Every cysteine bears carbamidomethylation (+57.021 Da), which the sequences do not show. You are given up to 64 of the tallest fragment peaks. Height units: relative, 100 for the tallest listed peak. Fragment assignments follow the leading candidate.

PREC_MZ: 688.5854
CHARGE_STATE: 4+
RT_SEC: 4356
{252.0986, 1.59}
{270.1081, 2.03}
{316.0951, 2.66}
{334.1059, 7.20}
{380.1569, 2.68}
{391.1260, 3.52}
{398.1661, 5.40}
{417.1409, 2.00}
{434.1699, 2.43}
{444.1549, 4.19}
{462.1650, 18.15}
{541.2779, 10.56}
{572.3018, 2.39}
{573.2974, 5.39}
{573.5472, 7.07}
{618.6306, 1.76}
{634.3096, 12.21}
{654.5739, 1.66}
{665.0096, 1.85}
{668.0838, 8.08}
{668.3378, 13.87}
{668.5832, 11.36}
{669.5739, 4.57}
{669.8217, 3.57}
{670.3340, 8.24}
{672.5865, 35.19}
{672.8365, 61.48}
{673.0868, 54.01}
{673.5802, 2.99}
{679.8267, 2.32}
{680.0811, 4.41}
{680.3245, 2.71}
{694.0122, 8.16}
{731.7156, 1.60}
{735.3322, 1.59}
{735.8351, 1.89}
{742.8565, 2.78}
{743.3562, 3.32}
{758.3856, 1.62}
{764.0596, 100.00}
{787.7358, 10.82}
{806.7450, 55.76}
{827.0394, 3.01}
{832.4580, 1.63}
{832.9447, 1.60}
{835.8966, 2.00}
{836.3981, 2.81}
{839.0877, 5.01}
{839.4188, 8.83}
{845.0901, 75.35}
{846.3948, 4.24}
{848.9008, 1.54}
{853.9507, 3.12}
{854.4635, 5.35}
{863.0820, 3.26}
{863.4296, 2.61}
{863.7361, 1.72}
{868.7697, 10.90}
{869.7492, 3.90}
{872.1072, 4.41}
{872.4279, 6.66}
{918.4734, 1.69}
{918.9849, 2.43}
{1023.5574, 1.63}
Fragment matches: 270.1081: b3-CH4SO, 316.0951: b3-H2O, 334.1059: b3, 391.1260: b4, 398.1661: b5-CH4SO, 434.1699: a5, 444.1549: b5-H2O, 462.1650: b5, 541.2779: y11 2+, 634.3096: y13 2+, 670.3340: y21 3+, 672.5865: precursor-CH4SO 4+, 672.8365: precursor-CH4SO 4+ isotope, 673.0868: precursor-CH4SO 4+ 2nd isotope, 694.0122: y22 3+, 731.7156: y23 3+, 735.3322: y15 2+, 735.8351: y15 2+ isotope, 742.8565: b16 2+, 743.3562: b16 2+ isotope, 764.0596: y24 3+, 787.7358: y25 3+, 806.7450: y26 3+, 835.8966: b18 2+, 836.3981: b18 2+ isotope, 845.0901: y27 3+, 848.9008: y18 2+, 868.7697: y28 3+
Match: M[Oxidation]ADGAPLAGVRGGLSDGEGPPGGRGEAQR
Confidence: 90%
Modifications: oxidation on M1
Elemental formula: C111H183N39O41S
Theoretical neutral mass: 2750.3154 Da
Mass error: -1.1 ppm
Backbone bonds with an ion: 12 of 28
Source protein: Synaptic vesicle glycoprotein 2A (Sv2a, Q9JIS5)
Protein positions: 113-141
Protein's organism: Mus musculus

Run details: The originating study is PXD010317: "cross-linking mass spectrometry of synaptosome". Sample species: Mus musculus. The proteins were cleaved with trypsin. Fragment spectra were generated by CID and measured on LTQ Orbitrap Elite.